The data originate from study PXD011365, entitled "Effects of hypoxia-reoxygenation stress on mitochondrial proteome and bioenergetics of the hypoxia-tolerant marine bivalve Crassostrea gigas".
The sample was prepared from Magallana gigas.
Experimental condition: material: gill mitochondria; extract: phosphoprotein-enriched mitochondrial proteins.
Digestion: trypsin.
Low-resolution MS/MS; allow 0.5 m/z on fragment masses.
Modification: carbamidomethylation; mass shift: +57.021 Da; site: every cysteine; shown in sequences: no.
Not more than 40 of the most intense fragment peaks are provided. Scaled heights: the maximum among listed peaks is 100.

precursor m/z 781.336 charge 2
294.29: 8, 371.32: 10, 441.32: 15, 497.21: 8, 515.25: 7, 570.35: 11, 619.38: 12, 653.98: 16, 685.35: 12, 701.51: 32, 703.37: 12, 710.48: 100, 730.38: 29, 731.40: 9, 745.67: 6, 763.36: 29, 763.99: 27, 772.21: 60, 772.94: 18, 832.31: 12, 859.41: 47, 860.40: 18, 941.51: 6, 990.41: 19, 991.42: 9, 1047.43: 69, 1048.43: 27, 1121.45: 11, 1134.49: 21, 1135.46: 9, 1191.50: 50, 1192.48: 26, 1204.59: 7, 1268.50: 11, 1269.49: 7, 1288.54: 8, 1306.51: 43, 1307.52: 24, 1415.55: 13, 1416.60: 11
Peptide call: AAIDGSGMECEFFK
Reliability: almost certain, 99%
PTMs: only the fixed ones; Elemental formula: C67H100N16O23S2; Matched intensity: 89%; Cleavages seen: 13 of 13; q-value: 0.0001
Fragment ions: 294.29 y2; 371.32 b4; 441.32 y3; 497.21 b6-H2O; 515.25 b6; 570.35 y4; 653.98 y11++; 685.35 b8-H2O; 701.51 y12-H2O++; 703.37 b8; 710.48 y12++; 730.38 y5; 731.40 y5 isotope; 745.67 y13++; 772.21 precursor-H2O++; 832.31 b9; 859.41 y6; 860.40 y6 isotope; 990.41 y7; 991.42 y7 isotope; 1047.43 y8; 1048.43 y8 isotope; 1121.45 b11; 1134.49 y9; 1135.46 y9 isotope; 1191.50 y10; 1192.48 y10 isotope; 1268.50 b12; 1269.49 b12 isotope; 1288.54 y11-H2O; 1306.51 y11; 1307.52 y11 isotope; 1415.55 b13; 1416.60 b13 isotope